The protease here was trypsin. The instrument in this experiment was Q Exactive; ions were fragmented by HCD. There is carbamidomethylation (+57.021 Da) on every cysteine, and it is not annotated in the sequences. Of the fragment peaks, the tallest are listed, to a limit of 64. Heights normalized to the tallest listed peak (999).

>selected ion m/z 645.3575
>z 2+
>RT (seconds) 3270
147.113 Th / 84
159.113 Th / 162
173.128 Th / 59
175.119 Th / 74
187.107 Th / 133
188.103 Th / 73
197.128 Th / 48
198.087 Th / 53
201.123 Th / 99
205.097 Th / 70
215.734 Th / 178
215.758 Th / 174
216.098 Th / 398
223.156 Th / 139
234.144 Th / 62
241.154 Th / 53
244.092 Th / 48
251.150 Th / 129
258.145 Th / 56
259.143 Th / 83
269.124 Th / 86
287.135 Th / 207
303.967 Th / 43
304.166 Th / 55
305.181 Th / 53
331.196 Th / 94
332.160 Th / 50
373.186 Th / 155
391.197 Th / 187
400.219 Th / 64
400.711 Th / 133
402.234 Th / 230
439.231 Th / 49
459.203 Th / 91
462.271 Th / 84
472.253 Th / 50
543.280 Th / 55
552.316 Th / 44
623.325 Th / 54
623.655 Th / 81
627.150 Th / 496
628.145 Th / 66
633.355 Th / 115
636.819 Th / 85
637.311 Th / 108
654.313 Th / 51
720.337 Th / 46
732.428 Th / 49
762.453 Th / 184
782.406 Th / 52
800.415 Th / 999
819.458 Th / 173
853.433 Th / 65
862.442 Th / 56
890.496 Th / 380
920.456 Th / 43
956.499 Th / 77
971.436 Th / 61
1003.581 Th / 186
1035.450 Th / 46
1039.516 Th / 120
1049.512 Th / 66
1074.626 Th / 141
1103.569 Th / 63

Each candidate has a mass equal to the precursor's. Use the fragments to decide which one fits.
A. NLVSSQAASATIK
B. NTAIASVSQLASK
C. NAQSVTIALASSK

NTAIASVSQLASK, option B. Ion types: b and y; matched: 2 for A, 12 for B and 2 for C.

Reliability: 0.99
Annotated peaks:
b2 216.098
y9 890.496
b3 287.135
y10 1003.581
y8 819.458
y11 1074.626
y6 633.355
b3-H2O 269.124
y1 147.113
a3 259.143
a2 188.103
b4 400.219
y2 234.144
int. ASV 258.145
b2-H2O 198.087
y3 305.181
y7 732.428
Probable co-eluting peptide: SVFGVPATEPASK/2 at m/z 645.34, with b2 187.107, b4 391.197, y4 402.234, y8 800.415, y11 1103.569